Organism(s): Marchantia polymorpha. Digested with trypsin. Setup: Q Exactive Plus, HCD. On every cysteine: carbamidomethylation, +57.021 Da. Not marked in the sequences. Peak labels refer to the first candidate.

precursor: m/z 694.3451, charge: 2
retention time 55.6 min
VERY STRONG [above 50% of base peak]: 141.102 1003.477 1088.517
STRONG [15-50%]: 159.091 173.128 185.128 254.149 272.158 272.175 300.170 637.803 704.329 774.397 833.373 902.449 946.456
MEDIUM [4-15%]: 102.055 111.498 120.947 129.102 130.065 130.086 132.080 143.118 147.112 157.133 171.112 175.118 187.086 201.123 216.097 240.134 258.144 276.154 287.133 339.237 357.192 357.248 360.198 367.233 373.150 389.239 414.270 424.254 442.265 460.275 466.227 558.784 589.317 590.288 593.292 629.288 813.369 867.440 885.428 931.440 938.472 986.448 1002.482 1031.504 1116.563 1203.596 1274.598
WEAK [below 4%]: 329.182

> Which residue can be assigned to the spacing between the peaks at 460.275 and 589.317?
Here the gap is 129.042, a match for glutamate (E) with its residue mass of 129.043.

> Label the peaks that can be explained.
| m/z | ion |
|---|---|
| 147.112 | y1 |
| 276.154 | y2 |
| 389.239 | y3 |
| 460.275 | y4 |
| 589.317 | y5 |
| 774.397 | y7 |
| 902.449 | y8 |
| 1031.504 | y9 |
| 1088.517 | y10 |
| 1274.598 | y11 |
| 637.803 | y11^2+ |
| 300.170 | b2 |
| 357.192 | b3 |
| 129.102 | y1-18 |
| 130.086 | y1-17 |
| 258.144 | y2-18 |
| 442.265 | y4-18 |
| 885.428 | y8-17 |
| 629.288 | y11-17^2+ |
| 272.175 | a2 |
| 373.150 | int WGE |
| 102.055 | immonium E |
| 159.091 | immonium W |

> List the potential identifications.
IWGEQGQEALEK, probability 0.99
Probable co-eluting peptide: LASIGLENTEANR [z=2] - y1 175.118, b2 185.128, b3 272.158, y3 360.198, y5 590.288, y6 704.329, y7 833.373, y8 946.456, y9 1003.477, y10 1116.563, y11 1203.596